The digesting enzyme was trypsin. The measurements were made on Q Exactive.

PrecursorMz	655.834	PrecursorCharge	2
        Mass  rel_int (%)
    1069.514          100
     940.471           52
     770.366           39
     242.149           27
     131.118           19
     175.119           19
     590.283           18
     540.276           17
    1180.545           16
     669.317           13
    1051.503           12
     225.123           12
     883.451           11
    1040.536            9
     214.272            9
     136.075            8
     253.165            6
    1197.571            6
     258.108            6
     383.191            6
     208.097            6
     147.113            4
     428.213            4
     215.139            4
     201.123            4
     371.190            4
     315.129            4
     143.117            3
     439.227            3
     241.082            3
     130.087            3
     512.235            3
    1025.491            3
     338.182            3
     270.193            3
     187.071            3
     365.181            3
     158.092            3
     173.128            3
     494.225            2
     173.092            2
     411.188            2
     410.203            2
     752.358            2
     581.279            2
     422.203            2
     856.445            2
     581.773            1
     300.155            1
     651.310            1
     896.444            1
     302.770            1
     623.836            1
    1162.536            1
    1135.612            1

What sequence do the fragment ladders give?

The precursor is at m/z 655.834, its charge is 2+, and its neutral mass is 1309.653 Da.

y series, read from the C-terminus, starting from water plus a proton (19.018):
y1 175.119: +156.101 = R
y2 338.182: +163.063 = Y
y3 439.227: +101.045 = T
y4 540.276: +101.049 = T
y5 669.317: +129.041 = E
y6 770.366: +101.049 = T
y7 883.451: +113.085 = L/I
y8 940.471: +57.020 = G
y9 1069.514: +129.043 = E
y10 1197.571: +128.057 = Q
Last y -> MH+ (whole peptide): 113.09 = L/I

Start at 1.007 (a proton) and follow the b series from the N-terminus:
b2 242.149: +241.142 = a gap, perhaps L/I + Q
b3 371.190: +129.041 = E
b4 428.213: +57.023 = G

IQEGLTETTYR is the matched peptide, and its calculated mass is 1309.651 Da. Telling L from I takes more than these masses.

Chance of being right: 99%
Peak assignments: 175.119 = y1, 338.182 = y2, 439.227 = y3, 540.276 = y4, 669.317 = y5, 770.366 = y6, 883.451 = y7, 940.471 = y8, 1069.514 = y9, 1197.571 = y10, 242.149 = b2, 371.190 = b3, 428.213 = b4, 158.092 = y1-NH3, 422.203 = y3-NH3, 651.310 = y5-H2O, 752.358 = y6-H2O, 1051.503 = y9-H2O, 1180.545 = y10-NH3, 590.283 = y10-H2O^2, 225.123 = b2-NH3, 410.203 = b4-H2O, 411.188 = b4-NH3, 187.071 = internal-EG, 215.139 = internal-LT, 258.108 = internal-QE, 300.155 = internal-EGL, 315.129 = internal-QEG, 136.075 = immonium Y